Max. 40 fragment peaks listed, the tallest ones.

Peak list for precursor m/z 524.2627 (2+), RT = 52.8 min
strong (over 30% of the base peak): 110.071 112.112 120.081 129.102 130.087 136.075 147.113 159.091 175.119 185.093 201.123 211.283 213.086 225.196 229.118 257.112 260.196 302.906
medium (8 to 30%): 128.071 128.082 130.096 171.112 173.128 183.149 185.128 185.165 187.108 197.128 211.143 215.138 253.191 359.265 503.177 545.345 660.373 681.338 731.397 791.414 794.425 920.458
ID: [Delta:H(2)C(2)]-TEMDWVLK
Reliability: high
Mass error: +0.2 ppm | Share of listed intensity explained: 39% | Precursor neutral mass: 1046.511 Da | Order not fixed by the main ion series: none
Annotated peaks: 147.113 -> y1+; 129.102 -> y1-H2O+; 229.118 -> a2+; 130.087 -> y1-NH3+; 260.196 -> y2+; 257.112 -> b2+; 159.091 -> immonium W; 660.373 -> y5+; 503.177 -> b4+; 545.345 -> y4+; 920.458 -> y7+; 791.414 -> y6+; 128.071 -> b1+; 359.265 -> y3+

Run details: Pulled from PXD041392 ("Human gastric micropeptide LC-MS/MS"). Organism(s): Homo sapiens. The sample: extract: 3-10 kDa ultrafiltration fraction. Digested with trypsin. Instrument: Orbitrap Fusion Lumos; fragmentation: HCD.